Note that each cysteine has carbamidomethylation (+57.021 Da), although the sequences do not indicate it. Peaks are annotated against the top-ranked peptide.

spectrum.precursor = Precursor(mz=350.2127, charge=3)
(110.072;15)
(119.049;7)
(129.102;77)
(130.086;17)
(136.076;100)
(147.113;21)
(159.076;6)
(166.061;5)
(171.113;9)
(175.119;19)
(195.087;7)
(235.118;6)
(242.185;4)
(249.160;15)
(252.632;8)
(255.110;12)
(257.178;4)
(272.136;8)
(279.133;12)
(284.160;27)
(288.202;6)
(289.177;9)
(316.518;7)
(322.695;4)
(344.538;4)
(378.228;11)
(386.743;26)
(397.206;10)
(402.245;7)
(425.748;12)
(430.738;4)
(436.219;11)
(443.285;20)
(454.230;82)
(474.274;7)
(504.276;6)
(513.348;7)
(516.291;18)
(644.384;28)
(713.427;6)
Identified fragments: y1 +R at 175.12, y2 +L at 288.20, y3 +N at 402.25, y4 +N at 516.29, y5 +K at 644.38, y5++ at 322.70, y6++ +K at 386.74, y7++ +L at 443.29, y6-NH3++ at 378.23, a2 at 249.16, prec-NH3+++ at 344.54, imm(Y) at 136.08
Ranking:
1. YLKKNNLR 0.99
Mods: none; Molecular formula: C47H81N15O12; Mass error: -2.5 ppm; Explained intensity: 39%; Residues whose order the peaks leave open: none

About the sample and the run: Species of origin: Homo sapiens. Recorded for this sample: strain: HEK293T; medium: DMEM with 10% fetal calf serum and 2 mM glutamine; method: Q Exactive, HCD, label-free. Digestion was done with trypsin. The fragmentation method was HCD.